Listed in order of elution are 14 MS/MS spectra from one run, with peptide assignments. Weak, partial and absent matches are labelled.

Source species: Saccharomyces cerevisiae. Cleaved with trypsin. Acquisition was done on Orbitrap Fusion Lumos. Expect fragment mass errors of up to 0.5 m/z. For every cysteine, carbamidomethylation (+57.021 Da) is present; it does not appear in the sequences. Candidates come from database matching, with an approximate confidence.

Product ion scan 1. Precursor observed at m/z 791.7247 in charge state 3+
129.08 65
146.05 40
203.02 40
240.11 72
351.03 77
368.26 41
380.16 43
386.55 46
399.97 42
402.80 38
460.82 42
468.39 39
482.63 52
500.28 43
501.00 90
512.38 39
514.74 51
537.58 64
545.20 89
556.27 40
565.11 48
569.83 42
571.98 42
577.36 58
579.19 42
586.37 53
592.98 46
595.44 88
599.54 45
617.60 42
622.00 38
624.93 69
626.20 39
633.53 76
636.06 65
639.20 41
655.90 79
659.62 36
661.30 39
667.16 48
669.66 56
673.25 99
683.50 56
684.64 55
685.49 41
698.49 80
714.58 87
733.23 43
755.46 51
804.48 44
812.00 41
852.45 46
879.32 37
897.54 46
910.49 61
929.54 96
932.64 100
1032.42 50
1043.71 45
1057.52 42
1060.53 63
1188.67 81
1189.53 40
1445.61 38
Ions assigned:
mz,ion
545.20,y4
673.25,y5
929.54,y7
1057.52,y8
804.48,b6
402.80,b6²⁺
932.64,b7
1060.53,b8
1188.67,b9
1189.53,b9 isotope
Peptide candidates:
1. YDRLQQQQQQQQQQQQNR: 0.90

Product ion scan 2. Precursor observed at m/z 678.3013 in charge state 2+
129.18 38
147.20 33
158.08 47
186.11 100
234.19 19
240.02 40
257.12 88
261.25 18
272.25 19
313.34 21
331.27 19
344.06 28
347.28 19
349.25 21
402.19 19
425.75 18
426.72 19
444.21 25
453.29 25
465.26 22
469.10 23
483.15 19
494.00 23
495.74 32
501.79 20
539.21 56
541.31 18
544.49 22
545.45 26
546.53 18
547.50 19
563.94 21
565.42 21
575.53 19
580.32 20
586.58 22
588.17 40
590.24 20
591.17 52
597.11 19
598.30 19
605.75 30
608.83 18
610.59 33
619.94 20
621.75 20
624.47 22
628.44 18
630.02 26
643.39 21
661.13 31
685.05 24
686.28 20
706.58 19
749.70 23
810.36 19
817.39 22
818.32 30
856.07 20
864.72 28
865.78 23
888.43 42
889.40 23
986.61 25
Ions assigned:
mz,ion
147.20,y1
261.25,y2
661.13,y6
331.27,y6²⁺
494.00,y9²⁺
186.11,b2
257.12,b3
129.18,y1-H2O
444.21,y4-NH3
817.39,y8-H3PO4
888.43,y9-H3PO4
240.02,b3-NH3
158.08,a2
590.24,y5 or b6-H2O
889.40,y9-H3PO4 isotope
Peptide candidates:
1. NAAIAS[Phospho]SAEEANK: 0.70
2. NAAIASS[Phospho]AEEANK: 0.30
Same sequence; the site is what is uncertain.

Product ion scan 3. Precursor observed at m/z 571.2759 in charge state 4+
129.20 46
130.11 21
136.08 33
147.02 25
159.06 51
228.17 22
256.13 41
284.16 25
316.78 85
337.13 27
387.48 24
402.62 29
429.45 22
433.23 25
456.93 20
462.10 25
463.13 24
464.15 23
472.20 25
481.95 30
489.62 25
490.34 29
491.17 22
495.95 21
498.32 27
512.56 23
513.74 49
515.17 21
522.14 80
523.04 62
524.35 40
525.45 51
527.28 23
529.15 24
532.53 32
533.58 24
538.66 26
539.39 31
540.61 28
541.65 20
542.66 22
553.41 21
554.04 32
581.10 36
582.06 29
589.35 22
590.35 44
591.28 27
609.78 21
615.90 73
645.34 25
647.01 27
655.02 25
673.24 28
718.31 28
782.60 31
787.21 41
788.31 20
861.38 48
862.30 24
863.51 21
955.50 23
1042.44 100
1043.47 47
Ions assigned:
mz,ion
147.02,y1
284.16,y2
472.20,y4
529.15,y5
673.24,y7
337.13,y7²⁺
861.38,y9
495.95,y10²⁺
609.78,y12²⁺
433.23,b7²⁺
590.35,b10²⁺
647.01,b11²⁺
129.20,y1-H2O
862.30,y9 isotope
Peptide candidates:
1. KRSST[Phospho]PQISNIESTGSGGMHK: 0.45
2. KRSS[Phospho]TPQISNIESTGSGGMHK: 0.25
3. KRS[Phospho]STPQISNIESTGSGGMHK: 0.25
Same sequence; the site is what is uncertain.

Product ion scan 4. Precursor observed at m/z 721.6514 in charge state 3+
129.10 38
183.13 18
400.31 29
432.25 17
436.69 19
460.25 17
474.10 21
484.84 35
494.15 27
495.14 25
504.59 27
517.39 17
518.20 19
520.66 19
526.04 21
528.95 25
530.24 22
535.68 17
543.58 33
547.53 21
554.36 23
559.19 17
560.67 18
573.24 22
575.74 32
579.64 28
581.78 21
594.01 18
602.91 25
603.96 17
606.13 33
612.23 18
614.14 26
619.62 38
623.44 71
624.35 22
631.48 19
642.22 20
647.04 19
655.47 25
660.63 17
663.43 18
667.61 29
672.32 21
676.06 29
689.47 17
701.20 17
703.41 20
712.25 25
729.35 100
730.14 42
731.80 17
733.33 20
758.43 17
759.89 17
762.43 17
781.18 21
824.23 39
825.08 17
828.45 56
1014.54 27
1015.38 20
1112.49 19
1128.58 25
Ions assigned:
mz,ion
400.31,y4
642.22,y7
729.35,y8
828.45,y9
1014.54,y10
1128.58,y11
518.20,b9²⁺
559.19,b5-H3PO4
619.62,b11-H3PO4²⁺
1015.38,y10 isotope
Peptide candidates:
1. DGRM[Oxidation]T[Phospho]PSGHNWVSGQGAGPR: 0.65
2. DGRM[Oxidation]TPS[Phospho]GHNWVSGQGAGPR: 0.20
Same sequence; the site is what is uncertain.

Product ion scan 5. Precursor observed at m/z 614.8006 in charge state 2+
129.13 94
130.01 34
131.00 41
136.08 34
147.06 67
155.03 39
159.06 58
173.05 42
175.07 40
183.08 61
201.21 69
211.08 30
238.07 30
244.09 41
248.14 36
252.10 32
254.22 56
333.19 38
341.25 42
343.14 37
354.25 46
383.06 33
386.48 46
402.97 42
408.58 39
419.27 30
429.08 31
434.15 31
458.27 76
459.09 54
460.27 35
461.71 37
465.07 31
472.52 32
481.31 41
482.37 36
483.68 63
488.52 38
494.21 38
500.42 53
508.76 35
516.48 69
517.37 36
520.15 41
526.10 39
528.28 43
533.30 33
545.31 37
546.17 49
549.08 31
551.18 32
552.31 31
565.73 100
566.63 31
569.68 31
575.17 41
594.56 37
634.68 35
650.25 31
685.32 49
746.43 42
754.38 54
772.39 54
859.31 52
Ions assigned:
mz,ion
147.06,y1
248.14,y2
458.27,y4
545.31,y5
201.21,b2
685.32,y7-H3PO4
772.39,y8-H3PO4
173.05,a2
244.09,a3
565.73,precursor-H3PO4²⁺
Peptide candidates:
1. LSASSS[Phospho]ASPITK: 0.50
2. LSASSSAS[Phospho]PITK: 0.25
3. LSASS[Phospho]SASPITK: 0.20
Same sequence; the site is what is uncertain.

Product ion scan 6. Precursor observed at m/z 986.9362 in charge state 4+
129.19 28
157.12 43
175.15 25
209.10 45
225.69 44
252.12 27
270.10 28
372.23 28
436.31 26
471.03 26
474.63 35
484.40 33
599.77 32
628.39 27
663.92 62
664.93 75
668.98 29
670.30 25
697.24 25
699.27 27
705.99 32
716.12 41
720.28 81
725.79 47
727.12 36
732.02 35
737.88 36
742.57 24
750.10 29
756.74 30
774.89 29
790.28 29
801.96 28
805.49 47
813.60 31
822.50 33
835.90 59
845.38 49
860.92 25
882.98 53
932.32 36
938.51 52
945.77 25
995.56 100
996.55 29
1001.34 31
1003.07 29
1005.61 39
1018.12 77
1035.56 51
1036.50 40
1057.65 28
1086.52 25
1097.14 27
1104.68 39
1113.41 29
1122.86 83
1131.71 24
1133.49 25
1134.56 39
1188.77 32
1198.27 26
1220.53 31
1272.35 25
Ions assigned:
mz,ion
175.15,y1
270.10,y5²⁺
720.28,b15²⁺
835.90,b18²⁺
1001.34,b21²⁺
670.30,a8
1035.56,b11 or b22-H2O²⁺
Peptide candidates:
1. HGSGSGQSSSYSPYGSGSGWSSSRGPYESGSSHSSGLGHR: 0.55

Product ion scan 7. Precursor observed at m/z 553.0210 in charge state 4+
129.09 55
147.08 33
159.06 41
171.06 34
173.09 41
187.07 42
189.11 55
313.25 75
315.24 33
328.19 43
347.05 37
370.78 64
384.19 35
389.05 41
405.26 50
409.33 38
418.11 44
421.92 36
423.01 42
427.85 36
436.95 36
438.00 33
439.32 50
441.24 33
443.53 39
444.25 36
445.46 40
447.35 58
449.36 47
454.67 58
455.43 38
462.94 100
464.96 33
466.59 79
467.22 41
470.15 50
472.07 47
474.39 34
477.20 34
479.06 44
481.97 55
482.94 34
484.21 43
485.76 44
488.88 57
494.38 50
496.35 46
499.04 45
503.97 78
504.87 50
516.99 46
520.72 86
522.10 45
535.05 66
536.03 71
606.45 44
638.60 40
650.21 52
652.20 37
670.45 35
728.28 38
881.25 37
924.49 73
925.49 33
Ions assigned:
mz,ion
147.08,y1
347.05,y3
484.21,y4
728.28,y6
924.49,y8
159.06,b2
925.49,y8 isotope
Peptide candidates:
1. ASKSNS[Phospho]LITSTDPVEDHISK: 0.45
2. ASKS[Phospho]NSLITSTDPVEDHISK: 0.40
3. AS[Phospho]KSNSLITSTDPVEDHISK: 0.05
Same sequence; the site is what is uncertain.

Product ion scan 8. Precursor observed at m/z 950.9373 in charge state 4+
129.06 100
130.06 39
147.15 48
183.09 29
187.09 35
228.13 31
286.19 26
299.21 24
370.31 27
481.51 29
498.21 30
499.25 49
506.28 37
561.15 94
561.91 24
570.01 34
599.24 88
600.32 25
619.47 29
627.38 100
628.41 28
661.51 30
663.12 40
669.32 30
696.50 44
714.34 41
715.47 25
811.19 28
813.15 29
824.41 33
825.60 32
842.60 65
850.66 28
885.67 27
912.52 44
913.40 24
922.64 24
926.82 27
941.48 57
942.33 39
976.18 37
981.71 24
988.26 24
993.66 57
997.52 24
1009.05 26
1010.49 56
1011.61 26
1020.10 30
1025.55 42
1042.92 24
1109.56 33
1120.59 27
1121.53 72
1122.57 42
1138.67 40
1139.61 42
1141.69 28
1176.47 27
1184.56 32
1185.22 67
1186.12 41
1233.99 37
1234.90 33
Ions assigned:
mz,ion
147.15,y1
599.24,y5
714.34,y6
842.60,y7
941.48,y8
228.13,b2
299.21,b3
370.31,b4
499.25,b5
627.38,b6
912.52,b9
1025.55,b10
1139.61,b11
1176.47,b23²⁺
129.06,y1-H2O
1010.49,y9-H3PO4
619.47,y11-H3PO4²⁺
885.67,y17-H3PO4²⁺
976.18,b19-H3PO4²⁺
1184.56,b24-H3PO4²⁺
1233.99,b24²⁺ or b25-H3PO4²⁺
926.82,precursor-H3PO4⁴⁺
600.32,y5 isotope
628.41,b6 isotope
913.40,b9 isotope
942.33,y8 isotope
1011.61,y9-H3PO4 isotope
Peptide candidates:
1. KVAAEQPSTLNAES[Phospho]IKGEDSGSADVQS[Phospho]VQDHESVK: 0.55
2. KVAAEQPSTLNAESIKGEDS[Phospho]GSADVQS[Phospho]VQDHESVK: 0.15
3. KVAAEQPSTLNAESIKGEDSGS[Phospho]ADVQS[Phospho]VQDHESVK: 0.10
4. KVAAEQPSTLNAES[Phospho]IKGEDS[Phospho]GSADVQSVQDHESVK: 0.05
Same sequence; the site is what is uncertain.

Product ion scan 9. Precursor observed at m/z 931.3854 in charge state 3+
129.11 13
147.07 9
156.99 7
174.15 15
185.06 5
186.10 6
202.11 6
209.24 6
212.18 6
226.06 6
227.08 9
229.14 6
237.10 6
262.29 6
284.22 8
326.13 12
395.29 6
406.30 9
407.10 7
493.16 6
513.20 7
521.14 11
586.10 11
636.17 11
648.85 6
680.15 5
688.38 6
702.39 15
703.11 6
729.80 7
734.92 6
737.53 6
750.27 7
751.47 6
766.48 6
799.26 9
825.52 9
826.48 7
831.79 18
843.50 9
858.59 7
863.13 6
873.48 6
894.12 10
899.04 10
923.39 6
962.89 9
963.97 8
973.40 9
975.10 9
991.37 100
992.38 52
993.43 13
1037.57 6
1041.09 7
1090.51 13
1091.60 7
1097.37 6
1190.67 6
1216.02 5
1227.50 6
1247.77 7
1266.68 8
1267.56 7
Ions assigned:
mz,ion
147.07,y1
406.30,y4
521.14,y5
636.17,y6
991.37,y9
1090.51,y10
1227.50,y11
1190.67,y21²⁺
202.11,b2
129.11,y1-H2O
973.40,y9-H2O
962.89,y17-H3PO4²⁺
1041.09,y19-H3PO4²⁺
185.06,b2-NH3
174.15,a2
992.38,y9 isotope
1091.60,y10 isotope
Peptide candidates:
1. NSPGGNSVGQES[Phospho]ELEHVPEEDDSGDK: 0.60
2. NSPGGNS[Phospho]VGQESELEHVPEEDDSGDK: 0.25
3. NS[Phospho]PGGNSVGQESELEHVPEEDDSGDK: 0.15
Same sequence; the site is what is uncertain.

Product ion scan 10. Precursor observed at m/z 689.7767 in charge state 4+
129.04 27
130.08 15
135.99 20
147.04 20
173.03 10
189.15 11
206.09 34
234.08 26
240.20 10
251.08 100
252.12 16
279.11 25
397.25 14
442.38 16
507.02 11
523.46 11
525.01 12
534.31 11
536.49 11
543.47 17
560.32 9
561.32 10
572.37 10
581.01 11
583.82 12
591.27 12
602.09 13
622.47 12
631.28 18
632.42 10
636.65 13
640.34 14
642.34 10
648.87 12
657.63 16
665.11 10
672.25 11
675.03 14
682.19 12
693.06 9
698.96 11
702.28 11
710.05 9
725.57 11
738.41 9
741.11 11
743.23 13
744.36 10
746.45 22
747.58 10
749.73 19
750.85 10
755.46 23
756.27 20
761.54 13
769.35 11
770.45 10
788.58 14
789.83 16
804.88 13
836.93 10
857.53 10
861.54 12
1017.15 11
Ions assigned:
mz,ion
147.04,y1
234.08,y2
397.25,y3
560.32,y4
631.28,y5
746.45,y6
442.38,y7²⁺
741.11,y12²⁺
279.11,b2
682.19,b12²⁺
129.04,y1-H2O
251.08,a2
135.99,immonium Y
632.42,y5 isotope
747.58,y6 isotope
Peptide candidates:
1. MFTSTS[Phospho]PRNSSSLDS[Phospho]DHDAYYSK: 0.20
2. MFTSTS[Phospho]PRNS[Phospho]SSLDSDHDAYYSK: 0.10
3. MFTS[Phospho]TS[Phospho]PRNSSSLDSDHDAYYSK: 0.10
4. MFTS[Phospho]TSPRNSSSLDS[Phospho]DHDAYYSK: 0.05
Same sequence; the site is what is uncertain.

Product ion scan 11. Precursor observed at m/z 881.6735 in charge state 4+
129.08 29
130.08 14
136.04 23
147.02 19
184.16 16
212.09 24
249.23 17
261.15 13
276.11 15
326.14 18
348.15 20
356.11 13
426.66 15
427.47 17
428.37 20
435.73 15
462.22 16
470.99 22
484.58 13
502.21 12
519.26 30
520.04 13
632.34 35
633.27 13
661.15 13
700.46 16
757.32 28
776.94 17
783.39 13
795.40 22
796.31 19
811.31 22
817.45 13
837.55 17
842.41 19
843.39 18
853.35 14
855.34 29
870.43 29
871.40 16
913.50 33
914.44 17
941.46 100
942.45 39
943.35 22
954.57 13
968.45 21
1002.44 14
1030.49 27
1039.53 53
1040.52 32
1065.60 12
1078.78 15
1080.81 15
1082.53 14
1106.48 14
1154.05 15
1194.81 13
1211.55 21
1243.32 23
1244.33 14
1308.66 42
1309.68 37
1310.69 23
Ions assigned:
mz,ion
147.02,y1
261.15,y2
348.15,y3
462.22,y4
519.26,y5
632.34,y6
795.40,y7
1082.53,y10
1211.55,y11
1308.66,y12
1030.49,y19²⁺
1080.81,y20²⁺
1194.81,y22²⁺
1243.32,y23²⁺
326.14,b3
855.34,b8
428.37,b8²⁺
968.45,b9
1039.53,b10
776.94,b15²⁺
129.08,y1-H2O
502.21,y5-NH3
757.32,b8-H3PO4
870.43,b9-H3PO4
435.73,b9-H3PO4²⁺
941.46,b10-H3PO4
136.04,immonium Y
633.27,y6 isotope
871.40,b9-H3PO4 isotope
942.45,b10-H3PO4 isotope
1040.52,b10 isotope
1309.68,y12 isotope
Peptide candidates:
1. AS[Phospho]SASRTNLAPNNTSTSSLM[Oxidation]KPESSLYLGNSNK: 0.35
2. ASS[Phospho]ASRTNLAPNNTSTSSLM[Oxidation]KPESSLYLGNSNK: 0.35
3. ASSAS[Phospho]RTNLAPNNTSTSSLM[Oxidation]KPESSLYLGNSNK: 0.20
4. ASSASRT[Phospho]NLAPNNTSTSSLM[Oxidation]KPESSLYLGNSNK: 0.10
Same sequence; the site is what is uncertain.

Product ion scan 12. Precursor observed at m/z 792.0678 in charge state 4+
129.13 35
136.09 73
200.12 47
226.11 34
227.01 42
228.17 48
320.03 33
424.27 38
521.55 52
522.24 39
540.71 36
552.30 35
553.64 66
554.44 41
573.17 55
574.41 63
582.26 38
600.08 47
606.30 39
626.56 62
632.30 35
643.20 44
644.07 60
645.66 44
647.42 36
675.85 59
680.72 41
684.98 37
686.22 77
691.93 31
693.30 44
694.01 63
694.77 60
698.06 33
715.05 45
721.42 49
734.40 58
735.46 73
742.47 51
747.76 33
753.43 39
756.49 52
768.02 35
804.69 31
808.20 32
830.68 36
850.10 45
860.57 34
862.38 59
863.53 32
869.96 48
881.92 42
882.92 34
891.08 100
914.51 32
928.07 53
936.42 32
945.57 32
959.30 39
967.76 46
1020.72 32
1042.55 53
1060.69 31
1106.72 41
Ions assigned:
mz,ion
574.41,y5
734.40,y6
862.38,y7
1106.72,y9
129.13,y1-H2O
768.02,precursor-H3PO4⁴⁺
136.09,immonium Y
863.53,y7 isotope
Peptide candidates:
1. S[Phospho]DEEHTFETADAGSS[Phospho]ATYPM[Oxidation]QCSALRK: 0.20
2. S[Phospho]DEEHTFETADAGS[Phospho]SATYPM[Oxidation]QCSALRK: 0.15
3. S[Phospho]DEEHT[Phospho]FETADAGSSATYPM[Oxidation]QCSALRK: 0.10
4. SDEEHT[Phospho]FETADAGSS[Phospho]ATYPM[Oxidation]QCSALRK: 0.10
Same sequence; the site is what is uncertain.

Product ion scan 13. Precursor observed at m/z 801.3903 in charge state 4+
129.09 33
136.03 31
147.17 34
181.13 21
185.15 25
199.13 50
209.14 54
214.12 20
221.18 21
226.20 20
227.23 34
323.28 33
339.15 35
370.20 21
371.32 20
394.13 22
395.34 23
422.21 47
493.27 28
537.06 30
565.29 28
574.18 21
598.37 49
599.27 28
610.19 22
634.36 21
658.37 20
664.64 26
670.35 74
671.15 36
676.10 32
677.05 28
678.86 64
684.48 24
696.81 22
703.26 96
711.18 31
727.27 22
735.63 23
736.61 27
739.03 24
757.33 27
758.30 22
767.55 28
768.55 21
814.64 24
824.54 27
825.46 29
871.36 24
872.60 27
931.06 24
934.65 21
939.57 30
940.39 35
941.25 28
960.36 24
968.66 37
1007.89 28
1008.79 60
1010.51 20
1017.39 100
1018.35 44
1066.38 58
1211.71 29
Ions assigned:
mz,ion
147.17,y1
598.37,y5
940.39,y16²⁺
678.86,y18³⁺
1066.38,y19²⁺
209.14,b2
323.28,b3
422.21,b4
610.19,b6
757.33,b7
871.36,b8
493.27,b9²⁺
537.06,b10²⁺
703.26,b20³⁺
129.09,y1-H2O
1211.71,y11-H3PO4
968.66,y18-H3PO4²⁺
181.13,a2
370.20,y3-H2O or b7-H2O²⁺
711.18,y19³⁺ or b14-H2O²⁺
Peptide candidates:
1. AHNVSTFNNSPGPDNDLIRGS[Phospho]TTEPIQLK: 0.40
2. AHNVSTFNNSPGPDNDLIRGST[Phospho]TEPIQLK: 0.30
3. AHNVSTFNNSPGPDNDLIRGSTT[Phospho]EPIQLK: 0.25
Same sequence; the site is what is uncertain.

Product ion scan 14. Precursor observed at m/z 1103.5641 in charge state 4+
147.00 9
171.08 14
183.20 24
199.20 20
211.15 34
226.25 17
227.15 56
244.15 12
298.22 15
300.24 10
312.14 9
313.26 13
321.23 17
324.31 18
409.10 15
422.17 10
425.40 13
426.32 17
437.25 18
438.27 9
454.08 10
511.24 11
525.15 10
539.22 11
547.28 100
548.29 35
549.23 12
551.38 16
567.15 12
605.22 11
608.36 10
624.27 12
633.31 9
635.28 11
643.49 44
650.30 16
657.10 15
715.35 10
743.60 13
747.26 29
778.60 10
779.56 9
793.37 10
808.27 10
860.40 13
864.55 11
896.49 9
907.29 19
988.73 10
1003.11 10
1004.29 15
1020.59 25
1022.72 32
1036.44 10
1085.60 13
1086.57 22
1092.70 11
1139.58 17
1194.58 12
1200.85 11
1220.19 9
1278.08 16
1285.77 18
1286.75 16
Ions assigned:
mz,ion
147.00,y1
321.23,y3
547.28,y5
747.26,y7
860.40,y8
988.73,y9
1285.77,y12
643.49,y12²⁺
300.24,b3
437.25,b4
551.38,b5
650.30,b6
907.29,b8
1020.59,b9
211.15,b2-H2O
633.31,b6-NH3
548.29,y5 isotope
1286.75,y12 isotope
Peptide candidates:
1. EVAHNVQELT[Phospho]PQVEAVTPLINEPEPLPTPEAQISIPESSK: 0.65
2. EVAHNVQELTPQVEAVT[Phospho]PLINEPEPLPTPEAQISIPESSK: 0.15
3. EVAHNVQELTPQVEAVTPLINEPEPLPT[Phospho]PEAQISIPESSK: 0.05
Same sequence; the site is what is uncertain.